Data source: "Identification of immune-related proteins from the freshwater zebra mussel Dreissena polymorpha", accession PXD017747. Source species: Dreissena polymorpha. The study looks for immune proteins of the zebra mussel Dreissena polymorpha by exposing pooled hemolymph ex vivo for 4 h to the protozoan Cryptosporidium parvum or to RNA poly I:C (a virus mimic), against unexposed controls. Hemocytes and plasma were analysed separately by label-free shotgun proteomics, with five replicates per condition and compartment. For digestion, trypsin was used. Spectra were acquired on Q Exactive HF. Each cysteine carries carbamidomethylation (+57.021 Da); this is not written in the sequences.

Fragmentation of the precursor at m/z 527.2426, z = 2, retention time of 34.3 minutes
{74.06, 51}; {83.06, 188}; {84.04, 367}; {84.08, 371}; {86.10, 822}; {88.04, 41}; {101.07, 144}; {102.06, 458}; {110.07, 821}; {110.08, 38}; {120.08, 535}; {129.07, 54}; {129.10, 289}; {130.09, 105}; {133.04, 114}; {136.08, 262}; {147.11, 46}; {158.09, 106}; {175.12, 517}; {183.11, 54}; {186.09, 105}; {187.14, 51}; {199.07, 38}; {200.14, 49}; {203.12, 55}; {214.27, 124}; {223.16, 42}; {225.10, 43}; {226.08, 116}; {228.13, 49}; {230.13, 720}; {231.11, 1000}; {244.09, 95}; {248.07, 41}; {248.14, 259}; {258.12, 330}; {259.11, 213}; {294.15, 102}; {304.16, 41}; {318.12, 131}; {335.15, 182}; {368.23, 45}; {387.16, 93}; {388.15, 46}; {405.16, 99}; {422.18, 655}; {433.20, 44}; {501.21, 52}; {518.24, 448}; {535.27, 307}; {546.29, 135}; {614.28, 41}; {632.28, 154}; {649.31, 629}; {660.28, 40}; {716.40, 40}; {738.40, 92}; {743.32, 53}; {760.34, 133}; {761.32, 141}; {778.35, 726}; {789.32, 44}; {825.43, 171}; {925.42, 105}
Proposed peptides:
  QFENLSCR (confidence 0.99)
PTMs: only the fixed ones; Chemical formula: C43H68N14O15S; Theoretical neutral mass: 1052.4709 Da; Matched intensity: 60%; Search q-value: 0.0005; Source protein: Uncharacterized protein (DPMN_031324, A0A9D4RH80); Residues: 84-91; Protein's organism: Dreissena polymorpha; Neutral mass: 1052.471 Da; Order not shown by the fragments: none
Fragment annotation: 84.04 = E-H2O immonium, 86.10 = L/I immonium, 101.07 = a1, 102.06 = E immonium, 120.08 = F immonium, 133.04 = C(cam) immonium, 158.09 = y1-NH3, 175.12 = y1, 200.14 = int(NL-CO), 226.08 = int(EN-H2O), 228.13 = int(NL), 244.09 = int(EN), 248.07 = int(SC), 248.14 = a2, 258.12 = b2-H2O, 259.11 = b2-NH3, 318.12 = y2-NH3, 335.15 = y2, 387.16 = b3-H2O, 388.15 = b3-NH3, 405.16 = y3-NH3, 422.18 = y3, 501.21 = b4-H2O, 518.24 = prec-H2O^2, 535.27 = y4, 632.28 = y5-NH3, 649.31 = y5, 760.34 = y6-H2O, 761.32 = y6-NH3, 778.35 = y6, 925.42 = y7